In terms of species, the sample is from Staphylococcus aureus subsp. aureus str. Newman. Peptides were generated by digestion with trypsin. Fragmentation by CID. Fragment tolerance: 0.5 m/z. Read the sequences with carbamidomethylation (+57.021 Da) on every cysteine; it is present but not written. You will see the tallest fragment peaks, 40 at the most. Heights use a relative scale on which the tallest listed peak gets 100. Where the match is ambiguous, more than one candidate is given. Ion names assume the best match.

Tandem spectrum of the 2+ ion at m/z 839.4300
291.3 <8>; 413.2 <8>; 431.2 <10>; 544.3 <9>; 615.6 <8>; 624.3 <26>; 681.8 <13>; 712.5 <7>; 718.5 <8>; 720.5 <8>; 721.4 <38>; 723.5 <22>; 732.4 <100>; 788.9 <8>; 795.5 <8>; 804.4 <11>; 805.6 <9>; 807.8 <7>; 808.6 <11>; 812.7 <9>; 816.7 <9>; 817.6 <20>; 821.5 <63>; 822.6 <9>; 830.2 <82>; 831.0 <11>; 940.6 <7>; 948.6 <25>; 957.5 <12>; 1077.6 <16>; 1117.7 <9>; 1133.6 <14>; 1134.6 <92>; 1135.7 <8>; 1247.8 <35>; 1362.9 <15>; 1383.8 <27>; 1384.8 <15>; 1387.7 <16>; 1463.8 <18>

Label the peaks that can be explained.
291.3 (y2), 413.2 (b4-H2O), 431.2 (b4), 544.3 (b5), 615.6 (y11-H2O++), 681.8 (y12++), 712.5 (b7-H2O), 721.4 (y6), 723.5 (y13-H2O++), 732.4 (y13++), 788.9 (y14++), 817.6 (y7-NH3), 830.2 (precursor-H2O++), 940.6 (b9-NH3), 948.6 (y8), 957.5 (b9), 1077.6 (y9), 1134.6 (y10), 1135.7 (y10 13C), 1247.8 (y11), 1362.9 (y12), 1387.7 (b13), 1463.8 (y13)

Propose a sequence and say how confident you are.
1. TLTDLGENIGEEDK(+8)K(+8)	99%

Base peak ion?
The signal at m/z 732.4 corresponds to y13++, namely the last 13 residues (TDLGENIGEEDKK), charge 2+.